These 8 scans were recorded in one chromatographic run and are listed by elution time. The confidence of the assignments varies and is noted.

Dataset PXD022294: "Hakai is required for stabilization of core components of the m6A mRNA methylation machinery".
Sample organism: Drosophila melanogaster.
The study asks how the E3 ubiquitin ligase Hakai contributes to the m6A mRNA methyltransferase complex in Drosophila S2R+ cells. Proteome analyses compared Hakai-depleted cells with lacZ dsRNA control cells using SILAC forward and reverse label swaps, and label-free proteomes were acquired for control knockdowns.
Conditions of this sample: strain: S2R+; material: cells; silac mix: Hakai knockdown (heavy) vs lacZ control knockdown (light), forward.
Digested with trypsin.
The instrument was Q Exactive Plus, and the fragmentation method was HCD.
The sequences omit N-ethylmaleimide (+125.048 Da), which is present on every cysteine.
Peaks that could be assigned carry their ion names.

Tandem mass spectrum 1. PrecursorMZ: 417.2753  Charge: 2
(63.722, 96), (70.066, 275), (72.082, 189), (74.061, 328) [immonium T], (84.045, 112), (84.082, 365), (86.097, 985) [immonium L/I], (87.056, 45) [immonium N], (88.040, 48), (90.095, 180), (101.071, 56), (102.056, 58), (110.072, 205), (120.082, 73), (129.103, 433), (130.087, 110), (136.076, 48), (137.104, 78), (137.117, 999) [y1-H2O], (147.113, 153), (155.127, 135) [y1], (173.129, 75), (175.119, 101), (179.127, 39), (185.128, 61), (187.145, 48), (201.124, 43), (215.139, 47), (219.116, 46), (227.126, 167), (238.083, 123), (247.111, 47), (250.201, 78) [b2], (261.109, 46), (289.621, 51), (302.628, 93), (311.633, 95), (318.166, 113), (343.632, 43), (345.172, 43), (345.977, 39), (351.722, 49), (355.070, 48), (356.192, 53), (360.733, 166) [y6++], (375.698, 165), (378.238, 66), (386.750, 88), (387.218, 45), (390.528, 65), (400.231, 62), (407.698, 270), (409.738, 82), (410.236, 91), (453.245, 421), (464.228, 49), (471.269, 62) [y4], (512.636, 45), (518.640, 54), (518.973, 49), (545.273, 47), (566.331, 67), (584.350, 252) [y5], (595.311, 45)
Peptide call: IK(+8)LTTNK(+8)
Conf.: low
Next best: none close

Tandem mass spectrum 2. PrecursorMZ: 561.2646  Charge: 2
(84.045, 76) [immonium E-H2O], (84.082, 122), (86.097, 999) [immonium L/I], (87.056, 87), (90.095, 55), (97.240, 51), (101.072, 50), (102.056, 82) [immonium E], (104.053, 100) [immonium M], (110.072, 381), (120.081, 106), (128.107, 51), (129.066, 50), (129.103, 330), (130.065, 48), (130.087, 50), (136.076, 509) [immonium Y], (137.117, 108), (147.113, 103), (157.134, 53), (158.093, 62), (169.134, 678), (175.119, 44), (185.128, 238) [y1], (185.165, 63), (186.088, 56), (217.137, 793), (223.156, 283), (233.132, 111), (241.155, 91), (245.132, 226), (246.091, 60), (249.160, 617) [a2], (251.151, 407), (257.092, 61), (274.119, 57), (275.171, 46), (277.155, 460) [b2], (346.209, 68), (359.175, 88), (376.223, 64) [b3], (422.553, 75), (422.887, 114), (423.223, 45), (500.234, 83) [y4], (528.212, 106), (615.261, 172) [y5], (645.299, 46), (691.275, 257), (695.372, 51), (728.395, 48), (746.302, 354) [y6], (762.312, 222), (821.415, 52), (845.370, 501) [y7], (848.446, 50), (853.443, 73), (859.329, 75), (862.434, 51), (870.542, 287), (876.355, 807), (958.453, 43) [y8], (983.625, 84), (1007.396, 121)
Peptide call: YLVMDEADR(+10)
Conf.: high
Next best: none close

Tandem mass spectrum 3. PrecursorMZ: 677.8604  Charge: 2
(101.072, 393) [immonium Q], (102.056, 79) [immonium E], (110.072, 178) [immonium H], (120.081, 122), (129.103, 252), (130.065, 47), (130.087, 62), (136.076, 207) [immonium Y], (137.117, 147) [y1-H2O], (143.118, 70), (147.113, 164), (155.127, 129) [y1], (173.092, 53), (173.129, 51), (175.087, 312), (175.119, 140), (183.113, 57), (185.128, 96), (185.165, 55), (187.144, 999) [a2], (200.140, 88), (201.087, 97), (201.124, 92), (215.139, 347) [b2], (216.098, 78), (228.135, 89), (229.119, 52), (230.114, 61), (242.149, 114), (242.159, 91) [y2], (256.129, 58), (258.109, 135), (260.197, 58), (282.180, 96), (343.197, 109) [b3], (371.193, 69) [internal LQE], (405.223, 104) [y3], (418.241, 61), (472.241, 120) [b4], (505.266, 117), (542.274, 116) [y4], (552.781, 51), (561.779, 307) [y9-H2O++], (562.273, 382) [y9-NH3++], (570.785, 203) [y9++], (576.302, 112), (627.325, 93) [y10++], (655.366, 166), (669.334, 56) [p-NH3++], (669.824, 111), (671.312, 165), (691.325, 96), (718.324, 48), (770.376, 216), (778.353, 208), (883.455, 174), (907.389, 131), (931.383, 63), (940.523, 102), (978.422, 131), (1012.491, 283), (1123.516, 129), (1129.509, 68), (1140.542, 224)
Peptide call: TLQELVEHYSK(+8)
Conf.: high
Next best: none close

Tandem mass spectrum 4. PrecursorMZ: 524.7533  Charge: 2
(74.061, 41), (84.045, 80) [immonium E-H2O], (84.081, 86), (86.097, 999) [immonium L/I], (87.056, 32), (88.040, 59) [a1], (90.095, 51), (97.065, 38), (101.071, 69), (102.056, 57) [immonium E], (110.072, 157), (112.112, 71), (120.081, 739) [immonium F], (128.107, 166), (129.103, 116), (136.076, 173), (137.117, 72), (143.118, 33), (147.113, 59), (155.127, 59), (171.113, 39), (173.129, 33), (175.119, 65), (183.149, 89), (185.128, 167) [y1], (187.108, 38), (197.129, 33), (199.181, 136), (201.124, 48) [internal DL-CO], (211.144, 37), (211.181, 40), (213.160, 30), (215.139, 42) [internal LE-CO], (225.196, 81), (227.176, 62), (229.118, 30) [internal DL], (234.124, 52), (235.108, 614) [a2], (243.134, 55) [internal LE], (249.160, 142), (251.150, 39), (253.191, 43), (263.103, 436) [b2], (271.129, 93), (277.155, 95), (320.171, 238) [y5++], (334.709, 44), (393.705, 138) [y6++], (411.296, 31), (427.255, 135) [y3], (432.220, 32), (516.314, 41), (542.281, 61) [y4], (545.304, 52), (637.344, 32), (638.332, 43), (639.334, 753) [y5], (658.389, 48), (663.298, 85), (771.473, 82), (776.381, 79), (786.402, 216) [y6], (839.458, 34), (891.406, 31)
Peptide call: DFFPDLER(+10)
Conf.: high
Next best: none close

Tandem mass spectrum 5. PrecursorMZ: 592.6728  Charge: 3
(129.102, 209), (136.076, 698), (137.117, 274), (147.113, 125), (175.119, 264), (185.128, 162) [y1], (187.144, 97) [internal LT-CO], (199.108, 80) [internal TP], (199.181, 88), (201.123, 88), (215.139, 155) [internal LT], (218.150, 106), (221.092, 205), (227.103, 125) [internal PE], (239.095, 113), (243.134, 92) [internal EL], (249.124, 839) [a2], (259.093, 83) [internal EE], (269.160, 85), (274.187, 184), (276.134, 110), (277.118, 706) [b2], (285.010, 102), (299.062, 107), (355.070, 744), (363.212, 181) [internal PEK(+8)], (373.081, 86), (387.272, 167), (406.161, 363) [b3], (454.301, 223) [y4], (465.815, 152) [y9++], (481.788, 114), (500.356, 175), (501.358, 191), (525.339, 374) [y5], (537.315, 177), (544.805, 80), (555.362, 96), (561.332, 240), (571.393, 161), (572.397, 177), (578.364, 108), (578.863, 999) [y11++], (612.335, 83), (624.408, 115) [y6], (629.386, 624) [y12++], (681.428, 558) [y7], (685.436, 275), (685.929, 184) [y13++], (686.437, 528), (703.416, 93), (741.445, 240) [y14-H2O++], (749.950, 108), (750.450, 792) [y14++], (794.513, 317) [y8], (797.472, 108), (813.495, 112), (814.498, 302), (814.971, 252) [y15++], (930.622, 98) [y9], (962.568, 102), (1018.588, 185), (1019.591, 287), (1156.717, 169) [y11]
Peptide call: FEELTPEK(+8)LGVAGLVR(+10)
Conf.: high
Next best: none close

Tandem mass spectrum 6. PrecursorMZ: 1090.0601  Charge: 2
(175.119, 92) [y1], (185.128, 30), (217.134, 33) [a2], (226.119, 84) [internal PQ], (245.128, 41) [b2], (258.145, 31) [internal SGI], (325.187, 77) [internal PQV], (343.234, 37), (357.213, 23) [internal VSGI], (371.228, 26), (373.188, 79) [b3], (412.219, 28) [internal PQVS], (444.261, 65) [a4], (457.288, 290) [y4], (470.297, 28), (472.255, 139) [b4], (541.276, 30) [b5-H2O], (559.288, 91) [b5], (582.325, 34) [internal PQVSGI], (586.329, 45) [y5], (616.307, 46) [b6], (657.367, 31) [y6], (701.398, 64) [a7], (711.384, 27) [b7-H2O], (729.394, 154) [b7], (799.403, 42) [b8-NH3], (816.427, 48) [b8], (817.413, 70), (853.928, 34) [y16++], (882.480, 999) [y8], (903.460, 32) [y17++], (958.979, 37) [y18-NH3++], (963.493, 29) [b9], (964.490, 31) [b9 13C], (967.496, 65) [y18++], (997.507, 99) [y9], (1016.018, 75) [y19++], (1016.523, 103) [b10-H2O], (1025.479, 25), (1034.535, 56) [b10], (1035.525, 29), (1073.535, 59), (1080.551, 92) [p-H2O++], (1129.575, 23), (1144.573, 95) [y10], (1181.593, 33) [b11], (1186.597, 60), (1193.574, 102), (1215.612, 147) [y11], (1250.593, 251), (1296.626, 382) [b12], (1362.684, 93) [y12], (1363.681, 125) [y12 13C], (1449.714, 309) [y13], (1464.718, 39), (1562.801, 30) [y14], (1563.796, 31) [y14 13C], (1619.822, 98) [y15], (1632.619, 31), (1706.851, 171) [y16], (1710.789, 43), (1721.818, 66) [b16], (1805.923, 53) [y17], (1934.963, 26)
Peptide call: FPQVSGISFAFDPQAEPGKR with an M+1 precursor
Conf.: high
Next best: none close

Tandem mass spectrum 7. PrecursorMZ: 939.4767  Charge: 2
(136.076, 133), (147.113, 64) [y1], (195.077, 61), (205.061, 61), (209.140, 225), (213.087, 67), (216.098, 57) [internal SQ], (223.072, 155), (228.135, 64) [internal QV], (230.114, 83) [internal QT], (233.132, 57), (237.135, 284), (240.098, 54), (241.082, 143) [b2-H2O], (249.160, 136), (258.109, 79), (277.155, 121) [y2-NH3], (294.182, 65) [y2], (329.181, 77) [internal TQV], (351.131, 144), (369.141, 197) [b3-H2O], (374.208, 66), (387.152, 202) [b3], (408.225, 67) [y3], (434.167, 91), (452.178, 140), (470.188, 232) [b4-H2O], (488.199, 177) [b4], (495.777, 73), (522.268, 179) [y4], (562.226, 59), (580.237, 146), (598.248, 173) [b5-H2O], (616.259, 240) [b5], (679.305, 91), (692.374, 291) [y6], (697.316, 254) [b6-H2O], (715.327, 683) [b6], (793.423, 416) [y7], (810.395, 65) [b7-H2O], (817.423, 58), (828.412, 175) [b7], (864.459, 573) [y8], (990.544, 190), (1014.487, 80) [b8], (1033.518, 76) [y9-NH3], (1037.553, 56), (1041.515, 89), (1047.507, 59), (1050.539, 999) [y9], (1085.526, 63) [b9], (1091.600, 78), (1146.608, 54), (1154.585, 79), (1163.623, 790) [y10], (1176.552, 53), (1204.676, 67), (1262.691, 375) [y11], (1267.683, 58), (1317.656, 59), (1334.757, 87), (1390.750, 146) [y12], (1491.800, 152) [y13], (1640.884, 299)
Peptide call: (ac)-ESQTQVIWATGLNNFK
Conf.: fairly high
Next best: none close

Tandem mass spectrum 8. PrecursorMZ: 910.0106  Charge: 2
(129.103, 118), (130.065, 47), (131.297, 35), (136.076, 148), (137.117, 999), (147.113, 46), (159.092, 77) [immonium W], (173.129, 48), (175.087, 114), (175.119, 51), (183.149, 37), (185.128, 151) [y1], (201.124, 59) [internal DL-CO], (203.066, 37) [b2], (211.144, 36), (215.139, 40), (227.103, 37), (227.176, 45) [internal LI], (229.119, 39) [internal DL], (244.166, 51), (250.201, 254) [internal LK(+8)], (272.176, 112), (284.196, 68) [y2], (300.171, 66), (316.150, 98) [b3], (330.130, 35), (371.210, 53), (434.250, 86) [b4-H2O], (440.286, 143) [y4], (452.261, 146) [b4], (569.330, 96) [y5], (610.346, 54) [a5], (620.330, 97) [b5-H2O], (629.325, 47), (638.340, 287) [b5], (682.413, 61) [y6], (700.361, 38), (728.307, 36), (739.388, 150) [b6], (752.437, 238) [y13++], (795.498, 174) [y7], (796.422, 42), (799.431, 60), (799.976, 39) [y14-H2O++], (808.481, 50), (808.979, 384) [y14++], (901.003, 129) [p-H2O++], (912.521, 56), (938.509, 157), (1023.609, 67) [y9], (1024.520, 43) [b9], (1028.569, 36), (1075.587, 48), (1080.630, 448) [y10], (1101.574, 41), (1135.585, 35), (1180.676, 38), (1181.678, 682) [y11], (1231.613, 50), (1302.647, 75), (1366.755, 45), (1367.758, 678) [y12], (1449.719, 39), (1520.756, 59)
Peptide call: SDLK(+8)WTGLDLIEGVVR(+10)
Conf.: high
Next best: none close